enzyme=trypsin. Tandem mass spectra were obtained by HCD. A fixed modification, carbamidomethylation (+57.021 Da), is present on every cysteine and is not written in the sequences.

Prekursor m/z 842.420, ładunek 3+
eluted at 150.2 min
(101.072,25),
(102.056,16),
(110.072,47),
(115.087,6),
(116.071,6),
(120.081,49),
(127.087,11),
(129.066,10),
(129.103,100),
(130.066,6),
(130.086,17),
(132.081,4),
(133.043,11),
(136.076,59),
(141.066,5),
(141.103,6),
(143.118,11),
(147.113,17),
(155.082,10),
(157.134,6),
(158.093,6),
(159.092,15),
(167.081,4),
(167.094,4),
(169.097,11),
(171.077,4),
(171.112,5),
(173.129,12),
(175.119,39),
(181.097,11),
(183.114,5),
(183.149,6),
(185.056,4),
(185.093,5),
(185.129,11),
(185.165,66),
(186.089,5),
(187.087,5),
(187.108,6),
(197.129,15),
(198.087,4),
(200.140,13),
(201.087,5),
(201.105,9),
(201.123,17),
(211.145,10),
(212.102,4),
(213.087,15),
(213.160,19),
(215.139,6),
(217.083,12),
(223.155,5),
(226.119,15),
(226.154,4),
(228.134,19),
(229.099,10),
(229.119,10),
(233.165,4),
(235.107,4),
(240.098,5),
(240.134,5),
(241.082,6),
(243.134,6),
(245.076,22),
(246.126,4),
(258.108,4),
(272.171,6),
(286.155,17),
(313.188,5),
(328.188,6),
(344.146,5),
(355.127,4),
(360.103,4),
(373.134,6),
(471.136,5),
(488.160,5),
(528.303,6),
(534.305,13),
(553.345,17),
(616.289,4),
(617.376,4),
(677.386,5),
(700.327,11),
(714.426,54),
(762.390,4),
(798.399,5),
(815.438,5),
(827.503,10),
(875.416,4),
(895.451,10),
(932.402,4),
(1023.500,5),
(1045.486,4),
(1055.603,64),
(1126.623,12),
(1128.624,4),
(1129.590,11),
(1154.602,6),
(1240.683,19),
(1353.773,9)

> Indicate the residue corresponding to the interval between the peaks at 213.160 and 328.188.
Peak-to-peak difference 115.028; matches aspartate (D), residue mass 115.027.

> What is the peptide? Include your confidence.
VIDEQDEDEVLNAPMLPSKINR
Probability: 0.99
Lower-ranked matches: -

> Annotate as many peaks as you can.
185.165 a2, 1055.603 y9, 714.426 y6, 175.119 y1, 101.072 imm Q, 213.160 b2, 1240.683 y11, 102.056 imm E, 1126.623 y10, 700.327 b6, 827.503 y7, 1353.773 y12, 328.188 b3, 158.093 y1-NH3, 528.303 y9(2+), 373.134 internal-DEQ, 344.146 internal-DEV, 677.386 y12(2+), 313.188 internal-PSK, 488.160 internal-DEQD, 360.103 internal-DED, 617.376 y5, 355.127 internal-DEQ-H2O

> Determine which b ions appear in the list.
b2, b3 and b6.